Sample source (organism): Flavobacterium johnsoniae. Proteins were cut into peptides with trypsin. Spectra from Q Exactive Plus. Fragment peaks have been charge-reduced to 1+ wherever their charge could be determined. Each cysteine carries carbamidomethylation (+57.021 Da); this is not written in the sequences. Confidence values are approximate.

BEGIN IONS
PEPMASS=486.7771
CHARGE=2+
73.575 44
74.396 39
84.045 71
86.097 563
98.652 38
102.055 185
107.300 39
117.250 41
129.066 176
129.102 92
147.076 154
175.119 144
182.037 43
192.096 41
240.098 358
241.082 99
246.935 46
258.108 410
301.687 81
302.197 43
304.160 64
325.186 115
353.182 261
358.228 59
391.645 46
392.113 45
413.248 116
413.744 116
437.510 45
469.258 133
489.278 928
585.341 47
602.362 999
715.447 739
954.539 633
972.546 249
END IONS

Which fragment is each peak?
  175.119 y_1 +R
  304.160 y_2 +E
  489.278 y_4 +GK
  602.362 y_5 +L
  301.687 y_5++
  715.447 y_6 +I
  358.228 y_6++
  258.108 b_2 +EQ
  585.341 y_5-NH3
  413.248 y_7-H2O++
  413.744 y_7-NH3++
  240.098 b_2-H2O
  241.082 b_2-NH3
  353.182 b_3-H2O
  102.055 a_1
  972.546 precursor
  84.045 immonium E-H2O
  86.097 immonium L/I

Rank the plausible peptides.
  EQILGKER (confident)